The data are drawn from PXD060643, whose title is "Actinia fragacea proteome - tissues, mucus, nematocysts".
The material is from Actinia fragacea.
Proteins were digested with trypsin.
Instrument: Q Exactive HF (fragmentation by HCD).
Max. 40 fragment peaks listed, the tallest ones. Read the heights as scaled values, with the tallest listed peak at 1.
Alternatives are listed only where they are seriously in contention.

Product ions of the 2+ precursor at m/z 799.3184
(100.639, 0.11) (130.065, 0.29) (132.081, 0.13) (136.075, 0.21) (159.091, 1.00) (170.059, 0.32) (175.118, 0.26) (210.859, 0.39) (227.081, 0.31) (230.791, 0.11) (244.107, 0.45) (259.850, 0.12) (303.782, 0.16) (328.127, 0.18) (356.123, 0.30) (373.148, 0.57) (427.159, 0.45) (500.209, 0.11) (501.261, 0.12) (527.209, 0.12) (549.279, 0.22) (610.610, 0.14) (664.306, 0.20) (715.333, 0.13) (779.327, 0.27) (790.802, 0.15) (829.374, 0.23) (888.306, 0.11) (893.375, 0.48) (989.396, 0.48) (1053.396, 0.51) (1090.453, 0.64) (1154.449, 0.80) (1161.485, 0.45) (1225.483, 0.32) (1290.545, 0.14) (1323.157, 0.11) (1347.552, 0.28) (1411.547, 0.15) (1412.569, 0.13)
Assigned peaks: 175.12 = y1+ +R | 549.28 = y4+ +NM(+15.99)L | 664.31 = y5+ +D | 779.33 = y6+ +D | 893.38 = y7+ +N | 1053.40 = y8+ +C(+57.02) | 527.21 = y8++ | 1154.45 = y9+ +T | 1225.48 = y10+ +A | 1411.55 = y12+ +GE | 244.11 = b2+ +WG | 373.15 = b3+ +E | 715.33 = y6-CH4SO+ | 829.37 = y7-CH4SO+ | 1090.45 = y9-CH4SO+ | 1161.49 = y10-CH4SO+ | 1347.55 = y12-CH4SO+ | 790.80 = p-NH3++ | 159.09 = W immonium
Proposed sequence: WGEATC(+57.02)NDDNM(+15.99)LR
Posterior probability: 0.99
PTMs: carbamidomethylation on C6 and oxidation on M11; Chemical formula: C63H96N20O25S2; Theoretical neutral mass: 1596.6297 Da; Intensity explained: 62%; Order not fixed by the main ion series: N10-L12